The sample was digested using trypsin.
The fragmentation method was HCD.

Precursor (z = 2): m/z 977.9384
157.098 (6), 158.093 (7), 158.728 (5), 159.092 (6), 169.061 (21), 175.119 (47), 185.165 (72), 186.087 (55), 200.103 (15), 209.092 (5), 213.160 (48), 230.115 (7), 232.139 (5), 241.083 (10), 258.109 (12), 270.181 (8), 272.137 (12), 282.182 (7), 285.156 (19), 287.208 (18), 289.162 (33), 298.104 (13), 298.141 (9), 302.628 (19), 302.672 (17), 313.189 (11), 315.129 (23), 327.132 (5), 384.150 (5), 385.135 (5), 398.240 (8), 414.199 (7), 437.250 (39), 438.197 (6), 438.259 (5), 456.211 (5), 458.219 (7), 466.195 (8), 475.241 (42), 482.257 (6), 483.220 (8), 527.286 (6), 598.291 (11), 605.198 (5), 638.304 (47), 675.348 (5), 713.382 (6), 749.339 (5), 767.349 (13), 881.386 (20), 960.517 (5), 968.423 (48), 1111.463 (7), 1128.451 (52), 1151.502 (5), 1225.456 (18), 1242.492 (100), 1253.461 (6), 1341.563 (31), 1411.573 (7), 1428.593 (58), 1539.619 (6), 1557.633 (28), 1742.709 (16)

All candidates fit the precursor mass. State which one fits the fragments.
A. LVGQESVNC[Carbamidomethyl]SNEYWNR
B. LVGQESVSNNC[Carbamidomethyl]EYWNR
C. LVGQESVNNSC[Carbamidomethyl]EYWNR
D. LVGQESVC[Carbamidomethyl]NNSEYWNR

A, that is, LVGQESVNC[Carbamidomethyl]SNEYWNR. Totals of matched b and y ions: 18 for A, 15 for B, 16 for C and 16 for D.

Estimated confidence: 99%
Explained peaks: 175.119 y1, 289.162 y2, 475.241 y3, 638.304 y4, 767.349 y5, 881.386 y6, 968.423 y7, 1128.451 y8, 1242.492 y9, 1341.563 y10, 1428.593 y11, 1557.633 y12, 1742.709 y14, 213.160 b2, 270.181 b3, 398.240 b4, 527.286 b5, 713.382 b7, 158.093 y1-NH3, 272.137 y2-NH3, 458.219 y3-NH3, 749.339 y5-H2O, 1411.573 y11-NH3, 1539.619 y12-H2O, 185.165 a2, 157.098 int(VG), 186.087 int(GQ), 230.115 int(QE-CO), 258.109 int(QE), 285.156 int(VGQ), 315.129 int(GQE), 414.199 int(VGQE), 159.092 imm(W)